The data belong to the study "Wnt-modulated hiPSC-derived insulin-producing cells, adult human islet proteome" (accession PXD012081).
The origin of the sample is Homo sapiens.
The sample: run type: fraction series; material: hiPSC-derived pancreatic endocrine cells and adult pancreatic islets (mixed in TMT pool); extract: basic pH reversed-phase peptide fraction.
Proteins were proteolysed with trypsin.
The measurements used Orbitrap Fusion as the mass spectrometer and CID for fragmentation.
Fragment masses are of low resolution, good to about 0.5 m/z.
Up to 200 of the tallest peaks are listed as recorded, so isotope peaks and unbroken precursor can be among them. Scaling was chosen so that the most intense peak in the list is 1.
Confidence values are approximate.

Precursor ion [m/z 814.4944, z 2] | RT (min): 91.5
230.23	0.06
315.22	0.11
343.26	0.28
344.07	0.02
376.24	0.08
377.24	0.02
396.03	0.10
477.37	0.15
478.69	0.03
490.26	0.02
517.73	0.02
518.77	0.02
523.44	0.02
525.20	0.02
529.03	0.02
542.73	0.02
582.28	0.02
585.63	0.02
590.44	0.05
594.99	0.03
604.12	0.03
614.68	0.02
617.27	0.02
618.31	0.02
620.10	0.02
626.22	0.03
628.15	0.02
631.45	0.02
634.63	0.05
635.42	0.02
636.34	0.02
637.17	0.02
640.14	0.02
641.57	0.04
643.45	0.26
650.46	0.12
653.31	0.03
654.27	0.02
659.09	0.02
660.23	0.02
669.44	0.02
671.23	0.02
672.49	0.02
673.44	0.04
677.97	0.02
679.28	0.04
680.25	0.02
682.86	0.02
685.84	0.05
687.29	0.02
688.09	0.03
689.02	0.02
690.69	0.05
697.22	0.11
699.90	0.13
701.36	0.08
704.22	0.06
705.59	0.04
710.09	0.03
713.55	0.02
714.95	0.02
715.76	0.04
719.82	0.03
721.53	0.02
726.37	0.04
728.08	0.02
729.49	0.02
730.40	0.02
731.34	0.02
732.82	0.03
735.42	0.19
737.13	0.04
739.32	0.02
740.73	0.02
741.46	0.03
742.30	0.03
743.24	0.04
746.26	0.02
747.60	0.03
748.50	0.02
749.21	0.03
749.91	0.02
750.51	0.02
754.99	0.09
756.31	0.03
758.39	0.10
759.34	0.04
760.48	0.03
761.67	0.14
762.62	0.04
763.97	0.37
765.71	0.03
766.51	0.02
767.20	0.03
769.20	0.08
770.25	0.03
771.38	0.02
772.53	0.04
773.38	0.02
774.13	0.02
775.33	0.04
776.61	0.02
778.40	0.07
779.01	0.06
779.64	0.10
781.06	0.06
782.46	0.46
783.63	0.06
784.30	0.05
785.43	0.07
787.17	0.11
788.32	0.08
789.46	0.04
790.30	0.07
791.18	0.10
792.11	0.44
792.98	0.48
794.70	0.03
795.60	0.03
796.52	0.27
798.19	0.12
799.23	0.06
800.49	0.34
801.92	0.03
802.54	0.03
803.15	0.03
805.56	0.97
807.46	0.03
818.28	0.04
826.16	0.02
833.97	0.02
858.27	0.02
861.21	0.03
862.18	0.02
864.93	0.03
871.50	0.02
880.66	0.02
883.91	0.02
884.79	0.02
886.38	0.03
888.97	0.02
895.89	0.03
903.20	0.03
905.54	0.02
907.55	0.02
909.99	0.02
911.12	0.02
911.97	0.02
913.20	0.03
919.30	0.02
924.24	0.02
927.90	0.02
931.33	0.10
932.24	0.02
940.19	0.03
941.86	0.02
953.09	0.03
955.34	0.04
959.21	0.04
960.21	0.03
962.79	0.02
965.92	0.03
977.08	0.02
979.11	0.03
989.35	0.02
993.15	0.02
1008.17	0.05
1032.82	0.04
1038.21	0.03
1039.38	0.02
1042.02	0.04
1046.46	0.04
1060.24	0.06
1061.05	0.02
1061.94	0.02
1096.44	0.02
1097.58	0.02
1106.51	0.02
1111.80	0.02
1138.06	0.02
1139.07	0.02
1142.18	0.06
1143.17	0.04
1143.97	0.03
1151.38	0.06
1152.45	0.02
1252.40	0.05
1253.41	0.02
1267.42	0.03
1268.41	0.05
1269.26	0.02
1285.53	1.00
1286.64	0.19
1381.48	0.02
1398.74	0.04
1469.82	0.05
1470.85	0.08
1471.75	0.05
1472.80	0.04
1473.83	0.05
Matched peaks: 315.22 -> a(1), 343.26 -> b(1), 376.24 -> y(1), 377.24 -> y(1) M+1, 477.37 -> y(2), 643.45 -> y(9)++, 679.28 -> b(4)-H2O, 697.22 -> b(4), 704.22 -> y(4), 805.56 -> precursor-H2O++, 818.28 -> y(5), 931.33 -> y(6), 932.24 -> y(6) M+1, 1285.53 -> y(9), 1286.64 -> y(9) M+1
Candidate sequences:
* (+229.16)-IPQELNNITK(+229.16) | very strong, 99%
Modified residues: a TMT 6/10/11-plex tag on the N-terminus and a TMT 6/10/11-plex tag on K10 | Theoretical neutral mass: 1626.9711 Da | Mass error: +2.0 ppm | Share of listed intensity explained: 28% | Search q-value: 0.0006 | Species: Homo sapiens | Observed mass: 1626.974 Da